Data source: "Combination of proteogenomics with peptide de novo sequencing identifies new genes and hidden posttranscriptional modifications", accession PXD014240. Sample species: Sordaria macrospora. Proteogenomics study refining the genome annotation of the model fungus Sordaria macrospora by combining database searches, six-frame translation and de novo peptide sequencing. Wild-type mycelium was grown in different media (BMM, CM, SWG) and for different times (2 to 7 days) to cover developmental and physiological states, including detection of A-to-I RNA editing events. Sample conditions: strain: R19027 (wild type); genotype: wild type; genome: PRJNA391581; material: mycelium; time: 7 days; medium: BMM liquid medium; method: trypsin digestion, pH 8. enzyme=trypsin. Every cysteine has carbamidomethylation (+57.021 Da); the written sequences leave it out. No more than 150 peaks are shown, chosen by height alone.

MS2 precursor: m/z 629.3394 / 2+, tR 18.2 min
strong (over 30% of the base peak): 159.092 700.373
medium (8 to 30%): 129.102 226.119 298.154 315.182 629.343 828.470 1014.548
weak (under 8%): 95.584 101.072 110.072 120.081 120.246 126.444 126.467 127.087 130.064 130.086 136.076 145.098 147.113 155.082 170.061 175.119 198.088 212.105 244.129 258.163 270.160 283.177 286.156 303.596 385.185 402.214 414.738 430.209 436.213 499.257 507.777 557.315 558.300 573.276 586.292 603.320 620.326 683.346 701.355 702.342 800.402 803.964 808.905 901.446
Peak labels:
175.12  y1+
603.32  y5+
700.37  y6+
828.47  y7+
414.74  y7++
1014.55  y8+
507.78  y8++
557.32  y9++
244.13  b3+
430.21  b4+
558.30  b5+
586.29  y5-NH3+
683.35  y6-NH3+
226.12  b3-H2O+
402.21  a4+
629.34  parent++
212.11  internal PN
286.16  internal VW
315.18  internal WK
159.09  W immonium
Peptide call: GSVWKPNSNLR
Estimated confidence: almost certain
Mods: none; Elemental formula: C55H88N18O16; Calculated mass: 1256.6626 Da; Bonds covered: 6 of 10; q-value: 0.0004; Source protein: Major facilitator superfamily (MFS) profile domain-containing protein (SMACR_06024, A0A8S8ZBG8); Taxon: Sordaria macrospora; Neutral mass: 1256.664 Da; Order taken from the database: G1-S2, N7-L10
Another precursor seems to contribute: TAPGGVSTTNVTVQHSSSR, 3+, precursor 629.32. Ions: y4+ 436.21, y5+ 573.28, y7+ 800.40, y8+ 901.45